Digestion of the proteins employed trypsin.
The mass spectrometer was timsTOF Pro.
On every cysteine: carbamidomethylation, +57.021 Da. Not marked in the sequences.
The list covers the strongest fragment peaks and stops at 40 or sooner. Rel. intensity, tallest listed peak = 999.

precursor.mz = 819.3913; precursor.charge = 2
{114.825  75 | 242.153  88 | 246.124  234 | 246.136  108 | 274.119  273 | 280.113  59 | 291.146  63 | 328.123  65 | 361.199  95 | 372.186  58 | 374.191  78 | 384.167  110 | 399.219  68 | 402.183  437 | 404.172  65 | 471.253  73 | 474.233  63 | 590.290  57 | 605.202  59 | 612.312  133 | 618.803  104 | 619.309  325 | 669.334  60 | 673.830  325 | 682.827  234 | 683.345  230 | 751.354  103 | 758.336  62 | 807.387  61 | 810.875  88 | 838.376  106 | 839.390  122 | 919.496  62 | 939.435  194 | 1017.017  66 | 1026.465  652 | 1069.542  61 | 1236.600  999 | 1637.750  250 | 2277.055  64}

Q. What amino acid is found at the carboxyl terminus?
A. Arginine [R].

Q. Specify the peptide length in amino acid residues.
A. The peptide has 13 residues.

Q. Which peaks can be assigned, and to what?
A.
y2	361.199
y5	751.354
y6	838.376
y7	939.435
y8	1026.465
y10	1236.600
y10++	618.803
y11++	682.827
b2	274.119
b3	402.183
b5	612.312
y11-H2O++	673.830
b3-H2O	384.167
a2	246.124
a3	374.191
p-NH3++	810.875

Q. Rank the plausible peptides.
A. CLQPISTSFNEWR, near certain, 99%

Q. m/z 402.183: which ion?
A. Ion b3 is the peak at m/z 402.183: the first 3 residues (CLQ), charge 1+.

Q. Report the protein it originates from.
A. Tryptophan--tRNA ligase, mitochondrial (msw1, O42875), residues 312 to 324.